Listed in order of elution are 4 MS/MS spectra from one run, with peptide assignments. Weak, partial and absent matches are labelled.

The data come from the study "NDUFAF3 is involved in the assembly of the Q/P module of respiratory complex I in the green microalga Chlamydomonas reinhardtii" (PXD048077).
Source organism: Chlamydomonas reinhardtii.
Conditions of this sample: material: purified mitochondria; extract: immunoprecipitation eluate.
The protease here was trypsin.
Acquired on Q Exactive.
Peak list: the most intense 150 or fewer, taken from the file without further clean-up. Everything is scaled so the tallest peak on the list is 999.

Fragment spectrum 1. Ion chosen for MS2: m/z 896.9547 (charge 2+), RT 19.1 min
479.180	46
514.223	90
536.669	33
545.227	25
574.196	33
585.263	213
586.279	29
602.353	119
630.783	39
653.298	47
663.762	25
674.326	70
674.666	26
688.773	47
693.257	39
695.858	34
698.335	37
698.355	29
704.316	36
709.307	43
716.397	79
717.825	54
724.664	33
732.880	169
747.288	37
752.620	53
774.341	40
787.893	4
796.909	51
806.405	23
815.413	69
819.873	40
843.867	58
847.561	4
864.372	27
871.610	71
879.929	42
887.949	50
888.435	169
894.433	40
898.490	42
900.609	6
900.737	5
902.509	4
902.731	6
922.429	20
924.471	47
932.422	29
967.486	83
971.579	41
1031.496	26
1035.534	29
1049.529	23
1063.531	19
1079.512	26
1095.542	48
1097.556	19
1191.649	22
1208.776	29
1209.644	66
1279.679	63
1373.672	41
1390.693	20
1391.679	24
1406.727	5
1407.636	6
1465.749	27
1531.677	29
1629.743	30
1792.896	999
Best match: [Acetyl]-SAQGQALQNHNNELVK
Certainty: near certain
Runners-up: none in contention
Marked peaks:
602.353 y5
716.397 y6
967.486 y8
1095.542 y9
1279.679 y11
732.880 y13 2+
796.909 y14 2+
514.223 b5
585.263 b6
698.355 b7
653.298 b12 2+
717.825 b13 2+
1390.693 y12-NH3
695.858 y12-NH3 2+
787.893 y14-H2O 2+
922.429 b9-H2O
709.307 b13-NH3 2+
1629.743 b15-NH3
887.949 prec-H2O 2+
888.435 prec-NH3 2+
1792.896 prec

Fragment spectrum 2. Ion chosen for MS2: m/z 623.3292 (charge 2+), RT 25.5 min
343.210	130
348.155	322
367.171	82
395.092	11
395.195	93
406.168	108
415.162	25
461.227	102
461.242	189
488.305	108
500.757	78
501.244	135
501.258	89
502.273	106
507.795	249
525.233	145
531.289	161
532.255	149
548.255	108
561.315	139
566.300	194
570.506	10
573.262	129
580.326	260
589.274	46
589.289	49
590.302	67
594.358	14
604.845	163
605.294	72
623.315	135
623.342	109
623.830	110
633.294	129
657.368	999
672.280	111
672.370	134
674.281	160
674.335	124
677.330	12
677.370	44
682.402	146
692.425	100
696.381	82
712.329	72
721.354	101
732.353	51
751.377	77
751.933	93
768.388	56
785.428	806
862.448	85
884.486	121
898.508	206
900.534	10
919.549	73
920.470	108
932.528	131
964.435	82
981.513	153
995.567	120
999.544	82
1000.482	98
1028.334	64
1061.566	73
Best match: SPYLQPLSGQR
Certainty: very likely
Runners-up: none in contention
Marked peaks:
657.368 y6
785.428 y7
898.508 y8
1061.566 y9
531.289 y9 2+
348.155 b3
461.242 b4
589.289 b5
768.388 y7-NH3

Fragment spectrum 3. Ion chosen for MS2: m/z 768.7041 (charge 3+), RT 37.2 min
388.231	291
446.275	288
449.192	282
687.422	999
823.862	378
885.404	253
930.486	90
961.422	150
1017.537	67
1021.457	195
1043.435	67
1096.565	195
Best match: ITELPSEDGDVMSDGAGLAVATR
Certainty: toss-up
Runners-up: none in contention
Marked peaks:
446.275 y4
687.422 y7
930.486 y10
1017.537 y11
885.404 b8
823.862 y17-NH3 2+

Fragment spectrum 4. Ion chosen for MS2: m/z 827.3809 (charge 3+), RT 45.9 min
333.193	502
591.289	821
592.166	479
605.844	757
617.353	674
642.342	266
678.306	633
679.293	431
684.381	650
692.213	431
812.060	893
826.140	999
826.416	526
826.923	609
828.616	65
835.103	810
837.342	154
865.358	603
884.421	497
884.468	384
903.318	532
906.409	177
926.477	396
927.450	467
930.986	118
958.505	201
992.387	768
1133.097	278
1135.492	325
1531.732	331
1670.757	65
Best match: TAAGLVEELVDC[Carbamidomethyl]SGGDDISEETGR
Certainty: very likely
Runners-up: none in contention
Marked peaks:
333.193 y3
678.306 y6
906.409 y8
1135.492 y11
642.342 b7
884.468 b9